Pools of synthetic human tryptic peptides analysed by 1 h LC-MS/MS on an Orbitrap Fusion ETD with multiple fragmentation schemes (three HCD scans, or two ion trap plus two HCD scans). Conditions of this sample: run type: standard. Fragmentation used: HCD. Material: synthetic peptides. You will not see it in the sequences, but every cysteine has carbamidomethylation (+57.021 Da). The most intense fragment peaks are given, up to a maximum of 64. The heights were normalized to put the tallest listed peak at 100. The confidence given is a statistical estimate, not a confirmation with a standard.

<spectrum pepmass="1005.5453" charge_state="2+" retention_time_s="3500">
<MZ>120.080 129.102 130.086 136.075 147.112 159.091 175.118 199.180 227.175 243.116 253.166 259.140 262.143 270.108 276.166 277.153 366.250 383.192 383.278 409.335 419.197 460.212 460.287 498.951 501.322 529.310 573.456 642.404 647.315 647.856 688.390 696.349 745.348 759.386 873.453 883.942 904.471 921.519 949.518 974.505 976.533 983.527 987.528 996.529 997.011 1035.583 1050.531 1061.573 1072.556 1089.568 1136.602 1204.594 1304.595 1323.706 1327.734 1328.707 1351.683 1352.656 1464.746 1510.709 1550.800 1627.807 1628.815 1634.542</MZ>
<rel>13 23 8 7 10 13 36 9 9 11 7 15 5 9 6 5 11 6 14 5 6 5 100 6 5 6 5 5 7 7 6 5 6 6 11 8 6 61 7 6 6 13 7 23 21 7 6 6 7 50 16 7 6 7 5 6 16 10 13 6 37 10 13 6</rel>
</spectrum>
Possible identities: {"ILRYLFDNTWLDALTR": 0.99}
Modified residues: none | Mass error: +1.3 ppm | Explained intensity: 62% | Bonds covered: 10 of 15 | Measured neutral mass: 2009.076 Da | Residues the ladder does not order: L5-F6, N8-T9, L11-D12, A13-L14
Fragment matches:
120.080: imm. F
136.075: imm. Y
159.091: imm. W
175.118: y1
199.180: a2
227.175: b2
259.140: y2-NH3
276.166: y2
277.153: internal YL
366.250: b3-NH3
383.278: b3
460.287: y4
529.310: b4-NH3
642.404: b5-NH3
688.390: y6
883.942: y14-NH3^2
921.519: b7
996.529: prec-H2O^2
1089.568: y9
1136.602: b9
1204.594: y10
1464.746: y12
1550.800: b12
1627.807: y13
1628.815: y13 M+1